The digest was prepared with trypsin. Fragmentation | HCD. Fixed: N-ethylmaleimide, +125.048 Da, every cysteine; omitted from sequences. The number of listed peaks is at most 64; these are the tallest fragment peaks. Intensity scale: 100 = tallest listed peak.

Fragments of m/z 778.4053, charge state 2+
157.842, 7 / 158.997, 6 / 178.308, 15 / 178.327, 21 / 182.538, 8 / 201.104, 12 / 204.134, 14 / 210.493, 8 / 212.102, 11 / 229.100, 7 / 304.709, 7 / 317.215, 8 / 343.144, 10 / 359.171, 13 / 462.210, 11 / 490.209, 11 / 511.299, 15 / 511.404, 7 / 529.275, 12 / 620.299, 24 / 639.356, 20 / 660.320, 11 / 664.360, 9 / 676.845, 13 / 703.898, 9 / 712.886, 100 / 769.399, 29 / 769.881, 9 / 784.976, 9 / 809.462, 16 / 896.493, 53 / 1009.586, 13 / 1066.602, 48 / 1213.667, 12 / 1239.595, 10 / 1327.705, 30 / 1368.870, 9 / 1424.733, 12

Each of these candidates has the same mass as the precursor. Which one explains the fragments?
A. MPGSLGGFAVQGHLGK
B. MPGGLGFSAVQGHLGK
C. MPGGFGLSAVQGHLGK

C, that is, MPGGFGLSAVQGHLGK.

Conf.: high
Peak identities: [(712.886, "y15++"), (896.493, "y9+"), (1066.602, "y11+"), (1327.705, "y14+"), (769.399, "parent-H2O++"), (620.299, "b13++"), (639.356, "y6+"), (809.462, "y8+"), (511.299, "y5+"), (204.134, "y2+"), (676.845, "b14++"), (1009.586, "y10+"), (359.171, "internal PGGF"), (201.104, "a2+"), (529.275, "internal PGGFGL"), (1213.667, "y12+"), (660.320, "b7+"), (212.102, "internal PGG"), (490.209, "b5+"), (343.144, "b4+"), (1239.595, "b13+"), (664.360, "y14++"), (769.881, "parent-NH3++"), (317.215, "y3+"), (229.100, "b2+")]